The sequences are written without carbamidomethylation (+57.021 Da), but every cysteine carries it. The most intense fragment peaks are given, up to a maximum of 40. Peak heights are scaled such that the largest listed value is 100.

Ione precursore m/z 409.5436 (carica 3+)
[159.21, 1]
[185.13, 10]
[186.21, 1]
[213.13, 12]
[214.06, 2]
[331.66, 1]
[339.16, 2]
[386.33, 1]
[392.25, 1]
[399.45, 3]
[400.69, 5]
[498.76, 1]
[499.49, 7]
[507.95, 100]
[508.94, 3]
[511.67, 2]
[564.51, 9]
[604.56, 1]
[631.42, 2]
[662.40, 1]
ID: VLWGSDDLHGK
Certainty: 90%
Formula: C55H83N15O17
Precursor mass error: -0.1 ppm
Explained intensity: 81%
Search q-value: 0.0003
Species: Thermaerobacillus caldiproteolyticus
Neutral mass: 1225.609 Da
Peak annotations:
507.95 y9^2+
564.51 y10^2+
213.13 b2
399.45 b3
185.13 a2

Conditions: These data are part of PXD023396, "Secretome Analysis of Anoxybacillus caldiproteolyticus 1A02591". Organism(s): Thermaerobacillus caldiproteolyticus. The sample: strain: 1A02591; material: culture supernatant (secretome); medium: casein medium (0.3% casein, 0.2% yeast extract, artificial seawater, pH 7.5); time: 12 h growth at 55°C; extract: TCA/acetone precipitated proteins, trypsin digest; genome: JAEILW000000000. Digestion protease: trypsin. Setup: LTQ Orbitrap Elite, CID. The fragment scans are low resolution (about ±0.5 m/z).